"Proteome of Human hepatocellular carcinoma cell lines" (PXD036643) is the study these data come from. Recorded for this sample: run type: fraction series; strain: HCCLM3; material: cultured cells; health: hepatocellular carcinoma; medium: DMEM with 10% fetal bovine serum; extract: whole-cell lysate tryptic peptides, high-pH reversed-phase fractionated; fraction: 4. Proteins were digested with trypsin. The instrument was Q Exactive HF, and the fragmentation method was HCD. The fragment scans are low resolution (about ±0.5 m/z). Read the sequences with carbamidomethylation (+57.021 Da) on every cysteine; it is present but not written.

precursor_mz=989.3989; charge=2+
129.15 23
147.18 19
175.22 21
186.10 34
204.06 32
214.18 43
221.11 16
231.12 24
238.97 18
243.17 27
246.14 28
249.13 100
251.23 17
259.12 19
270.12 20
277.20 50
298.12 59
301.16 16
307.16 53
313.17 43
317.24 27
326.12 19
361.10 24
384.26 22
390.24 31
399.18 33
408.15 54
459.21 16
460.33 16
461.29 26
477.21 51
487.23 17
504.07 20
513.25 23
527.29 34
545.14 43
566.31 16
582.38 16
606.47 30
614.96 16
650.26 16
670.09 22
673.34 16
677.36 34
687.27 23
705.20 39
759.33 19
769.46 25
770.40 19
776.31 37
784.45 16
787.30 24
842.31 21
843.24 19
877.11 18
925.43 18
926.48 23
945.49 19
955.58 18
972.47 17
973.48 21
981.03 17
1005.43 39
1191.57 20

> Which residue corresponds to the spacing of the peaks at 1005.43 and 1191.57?
Between the peaks lies a gap of 186.14, matching tryptophan (W), for which the residue mass is 186.08.

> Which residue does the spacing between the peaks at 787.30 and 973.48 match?
The residue mass of tryptophan (W) is 186.08, which matches the gap of 186.18.

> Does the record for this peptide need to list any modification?
None to report.

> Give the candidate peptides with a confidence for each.
EFMNQHWYHCHTCK (prob. 0.99)

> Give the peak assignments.
147.18 y1; 307.16 y2; 545.14 y4; 705.20 y5; 842.31 y6; 1005.43 y7; 1191.57 y8; 277.20 b2; 650.26 b5; 787.30 b6; 973.48 b7; 487.23 b7^2; 129.15 y1-H2O; 687.27 y5-H2O; 259.12 b2-H2O; 249.13 a2; 759.33 a6; 408.15 y3 or b3

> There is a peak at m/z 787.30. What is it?
m/z: 787.30 | Ion: b6 | Description: the first 6 residues (EFMNQH), charge 1+

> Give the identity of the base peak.
The peak at m/z 249.13 is the ion a2, which here means the first 2 residues (EF), charge 1+, minus CO.

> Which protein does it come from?
E3 ubiquitin-protein ligase UBR4 (UBR4, Q5T4S7), residues 1670 to 1683.

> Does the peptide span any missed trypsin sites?
Missed cleavages: none.